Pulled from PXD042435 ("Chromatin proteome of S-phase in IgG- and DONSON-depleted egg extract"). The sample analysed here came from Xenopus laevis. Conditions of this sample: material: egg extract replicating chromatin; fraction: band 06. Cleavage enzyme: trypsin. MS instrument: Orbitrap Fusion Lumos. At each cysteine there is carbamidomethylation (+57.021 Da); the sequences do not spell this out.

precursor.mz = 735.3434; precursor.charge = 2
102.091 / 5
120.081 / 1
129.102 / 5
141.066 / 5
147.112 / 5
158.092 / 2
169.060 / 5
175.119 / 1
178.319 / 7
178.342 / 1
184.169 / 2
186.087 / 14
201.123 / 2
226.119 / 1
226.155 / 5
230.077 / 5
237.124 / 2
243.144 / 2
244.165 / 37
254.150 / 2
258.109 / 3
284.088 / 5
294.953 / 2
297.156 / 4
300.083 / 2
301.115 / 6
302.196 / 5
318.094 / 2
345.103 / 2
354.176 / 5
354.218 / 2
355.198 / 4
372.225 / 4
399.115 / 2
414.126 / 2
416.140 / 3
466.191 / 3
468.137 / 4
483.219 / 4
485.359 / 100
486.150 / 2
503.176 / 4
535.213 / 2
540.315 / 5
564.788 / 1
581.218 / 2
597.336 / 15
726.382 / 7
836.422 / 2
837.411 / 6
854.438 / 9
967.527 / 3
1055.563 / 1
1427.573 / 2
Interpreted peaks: y1 +K (147.112), y2 +P (244.165), y3 +Q (372.225), y5 +PA (540.315), y6 +G (597.336), y7 +E (726.382), y8 +Q (854.438), y9 +I (967.527), b2 +AN (186.087), b3 +D (301.115), b4 +D (416.140), b5 +S (503.176), y1-H2O (129.102), y2-H2O (226.155), y3-NH3 (355.198), y8-H2O (836.422), y8-NH3 (837.411), b2-NH3 (169.060), b3-NH3 (284.088), b4-NH3 (399.115), b5-NH3 (486.150), a2 (158.092), SI internal (201.123), QP internal (226.119), ND internal (230.077), QE internal (258.109), PAQ internal (297.156), DDS-H2O internal (300.083), DDS internal (318.094), NDD internal (345.103), GPAQ internal (354.176)
Rank 1: ANDDSIQEGPAQPK (near certain)
Mods: none; Share of listed intensity explained: 53%; Backbone bonds with an ion: 11 of 13; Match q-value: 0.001; Organism: Xenopus laevis